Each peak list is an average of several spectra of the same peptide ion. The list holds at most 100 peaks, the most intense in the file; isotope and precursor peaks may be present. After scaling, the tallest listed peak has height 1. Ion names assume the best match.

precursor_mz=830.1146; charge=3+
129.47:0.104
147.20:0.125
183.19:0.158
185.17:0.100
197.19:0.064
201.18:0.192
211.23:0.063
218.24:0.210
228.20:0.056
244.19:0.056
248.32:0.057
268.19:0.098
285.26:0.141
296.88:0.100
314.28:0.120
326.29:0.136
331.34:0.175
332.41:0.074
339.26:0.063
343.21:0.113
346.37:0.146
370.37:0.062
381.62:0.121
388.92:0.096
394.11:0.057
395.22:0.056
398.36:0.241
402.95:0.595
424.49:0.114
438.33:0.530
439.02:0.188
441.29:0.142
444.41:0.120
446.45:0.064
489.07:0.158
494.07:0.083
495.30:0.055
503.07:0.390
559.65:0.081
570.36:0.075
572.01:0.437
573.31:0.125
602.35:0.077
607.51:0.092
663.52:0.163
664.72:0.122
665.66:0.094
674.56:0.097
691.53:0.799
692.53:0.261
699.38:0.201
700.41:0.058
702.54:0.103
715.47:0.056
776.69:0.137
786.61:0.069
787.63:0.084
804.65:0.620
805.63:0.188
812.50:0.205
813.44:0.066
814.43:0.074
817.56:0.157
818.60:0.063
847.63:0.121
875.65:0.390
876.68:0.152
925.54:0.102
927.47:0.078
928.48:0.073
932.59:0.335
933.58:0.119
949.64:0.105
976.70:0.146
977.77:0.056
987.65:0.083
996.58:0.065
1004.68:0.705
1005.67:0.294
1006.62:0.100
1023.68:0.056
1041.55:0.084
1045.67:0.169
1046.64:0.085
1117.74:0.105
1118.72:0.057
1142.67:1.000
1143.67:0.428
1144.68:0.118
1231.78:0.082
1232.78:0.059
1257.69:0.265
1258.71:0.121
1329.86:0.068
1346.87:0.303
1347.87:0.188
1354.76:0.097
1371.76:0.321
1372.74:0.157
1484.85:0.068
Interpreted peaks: 147.20 is y1 | 201.18 is y2-NH3 | 218.24 is y2 | 248.32 is b4++ | 285.26 is b2 | 296.88 is b5++ | 314.28 is y3-NH3 | 331.34 is y3 | 346.37 is b6++ | 370.37 is a3 | 398.36 is b3 | 402.95 is b7++ | 438.33 is b8++ | 444.41 is y4 | 503.07 is b9++ | 559.65 is b10++ | 572.01 is y10++ | 573.31 is y5 | 607.51 is b11-H2O++ | 663.52 is a6 | 691.53 is b6 | 692.53 is b6 isotope | 702.54 is y6 | 786.61 is b7-H2O | 787.63 is b7-NH3 or y21+++ | 804.65 is b7 | 805.63 is b7 isotope | 817.56 is y7 | 818.60 is y7 isotope | 847.63 is a8 | 875.65 is b8 | 876.68 is b8 isotope | 932.59 is y8 | 933.58 is y8 isotope | 976.70 is a9 | 987.65 is b9-NH3 | 1004.68 is b9 | 1005.67 is b9 isotope | 1045.67 is y9 | 1046.64 is y9 isotope | 1117.74 is b10 | 1118.72 is b10 isotope | 1142.67 is y10 | 1143.67 is y10 isotope | 1231.78 is b11 | 1232.78 is b11 isotope | 1257.69 is y11 | 1258.71 is y11 isotope | 1329.86 is b12-NH3 | 1346.87 is b12 | 1347.87 is b12 isotope | 1354.76 is y12-NH3 | 1371.76 is y12 | 1372.74 is y12 isotope | 1484.85 is y13
Best candidate: QRIPPVLAELNDPLDDEEIIAK
Probability correct: 0.98
Mods: none
Theoretical neutral mass: 2487.3221 Da
Backbone bonds with an ion: 20 of 21

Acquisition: Derived from Zea mays. MS/MS fragmentation: HCD. MS2 resolution: low (0.5 m/z tolerance).